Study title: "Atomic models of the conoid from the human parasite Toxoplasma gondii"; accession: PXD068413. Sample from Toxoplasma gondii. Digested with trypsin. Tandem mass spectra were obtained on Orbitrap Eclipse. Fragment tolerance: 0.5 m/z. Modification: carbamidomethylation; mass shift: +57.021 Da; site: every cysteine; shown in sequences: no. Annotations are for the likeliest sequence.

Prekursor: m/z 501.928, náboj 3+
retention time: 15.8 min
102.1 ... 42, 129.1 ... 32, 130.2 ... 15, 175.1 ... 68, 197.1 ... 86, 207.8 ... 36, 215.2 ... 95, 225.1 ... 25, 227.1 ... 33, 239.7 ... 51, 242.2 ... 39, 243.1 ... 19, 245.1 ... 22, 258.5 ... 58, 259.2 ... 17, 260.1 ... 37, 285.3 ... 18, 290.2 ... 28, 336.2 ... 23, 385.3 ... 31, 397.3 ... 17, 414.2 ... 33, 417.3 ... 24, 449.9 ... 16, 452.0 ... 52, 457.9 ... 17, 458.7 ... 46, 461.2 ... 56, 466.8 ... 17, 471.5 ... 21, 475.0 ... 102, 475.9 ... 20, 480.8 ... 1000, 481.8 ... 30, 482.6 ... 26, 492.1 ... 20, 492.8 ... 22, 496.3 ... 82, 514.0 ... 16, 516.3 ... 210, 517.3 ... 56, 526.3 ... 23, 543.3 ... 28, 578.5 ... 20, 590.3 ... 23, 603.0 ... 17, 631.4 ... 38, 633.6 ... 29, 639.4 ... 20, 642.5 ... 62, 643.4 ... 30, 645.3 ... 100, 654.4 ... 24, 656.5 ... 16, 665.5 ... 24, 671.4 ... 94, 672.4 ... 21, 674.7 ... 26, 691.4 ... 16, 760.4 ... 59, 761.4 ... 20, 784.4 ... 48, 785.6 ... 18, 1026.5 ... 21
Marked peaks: 175.1 y1 +R; 417.3 y6²⁺; 414.2 b3 +RQE; 671.4 b5 +QE; 336.2 b5²⁺; 784.4 b6 +L; 1026.5 b8 +LE; 590.3 y4-NH3; 129.1 a1; 496.3 parent-H2O³⁺; 672.4 b5 13C; 785.6 b6 13C
Leading candidate: RQEQELLEM[+15.9949]RR [confident, 99%]
Modified residues: oxidation on M9
Chemical formula: C60H106N22O21S
Monoisotopic mass: 1502.7624 Da
Bond coverage: 5 of 10
Protein: ATPase, AAA family protein (TGME49_234420, A0A125YNK2)
Protein positions: 158-168
Species: Toxoplasma gondii
Measured neutral mass: 1502.762 Da
Order not shown by the fragments: R1-E3, Q4-E5, L7-E8, M9-R10